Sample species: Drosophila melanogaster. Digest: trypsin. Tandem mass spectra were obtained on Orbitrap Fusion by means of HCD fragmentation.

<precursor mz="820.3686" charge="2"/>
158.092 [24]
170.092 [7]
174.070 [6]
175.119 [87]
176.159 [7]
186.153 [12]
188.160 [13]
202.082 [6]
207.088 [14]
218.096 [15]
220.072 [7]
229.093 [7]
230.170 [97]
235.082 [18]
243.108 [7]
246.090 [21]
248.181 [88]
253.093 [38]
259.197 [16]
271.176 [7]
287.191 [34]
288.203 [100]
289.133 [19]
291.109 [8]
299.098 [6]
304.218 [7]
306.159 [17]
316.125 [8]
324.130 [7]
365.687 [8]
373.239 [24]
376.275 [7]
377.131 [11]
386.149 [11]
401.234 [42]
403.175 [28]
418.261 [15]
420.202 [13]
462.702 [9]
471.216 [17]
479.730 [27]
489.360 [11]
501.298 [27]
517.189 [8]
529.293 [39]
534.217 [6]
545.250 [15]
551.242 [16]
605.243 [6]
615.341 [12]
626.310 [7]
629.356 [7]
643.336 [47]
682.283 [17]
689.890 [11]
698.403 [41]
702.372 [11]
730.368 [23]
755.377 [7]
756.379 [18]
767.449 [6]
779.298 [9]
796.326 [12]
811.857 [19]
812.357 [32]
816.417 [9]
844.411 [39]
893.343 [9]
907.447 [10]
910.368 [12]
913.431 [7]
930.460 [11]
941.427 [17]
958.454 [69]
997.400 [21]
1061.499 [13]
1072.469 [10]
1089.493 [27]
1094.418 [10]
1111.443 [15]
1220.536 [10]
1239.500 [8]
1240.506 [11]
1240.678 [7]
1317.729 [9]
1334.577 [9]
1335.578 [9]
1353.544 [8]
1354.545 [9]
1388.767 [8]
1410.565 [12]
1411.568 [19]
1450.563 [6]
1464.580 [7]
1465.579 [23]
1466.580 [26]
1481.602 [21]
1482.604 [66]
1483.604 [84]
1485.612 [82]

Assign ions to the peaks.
{"158.092": "y1-NH3", "175.119": "y1", "230.170": "whole tag", "259.197": "a1", "287.191": "b1", "289.133": "y2-NH3", "306.159": "y2", "316.125": "internal NSN", "373.239": "a2", "377.131": "internal NMM", "401.234": "b2", "403.175": "y3-NH3", "420.202": "y3", "501.298": "a3", "529.293": "b3", "534.217": "y4-NH3", "551.242": "y4", "615.341": "a4", "626.310": "b4-NH3", "643.336": "b4", "682.283": "y5", "702.372": "a5", "730.368": "b5", "779.298": "y6-NH3", "796.326": "y6", "811.857": "p-NH3 2+", "812.357": "p-NH3 2+ iso1", "816.417": "a6", "844.411": "b6", "893.343": "y7-NH3", "910.368": "y7", "930.460": "a7", "941.427": "b7-NH3", "958.454": "b7", "997.400": "y8", "1061.499": "a8", "1072.469": "b8-NH3", "1089.493": "b8", "1094.418": "y9-NH3", "1111.443": "y9", "1220.536": "b9", "1239.500": "y10", "1240.506": "y10 iso1", "1334.577": "b10", "1335.578": "b10 iso1", "1353.544": "y11", "1354.545": "y11 iso1"}

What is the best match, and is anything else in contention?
{"(tmt)-GNQNSNNMMNMR": 0.99}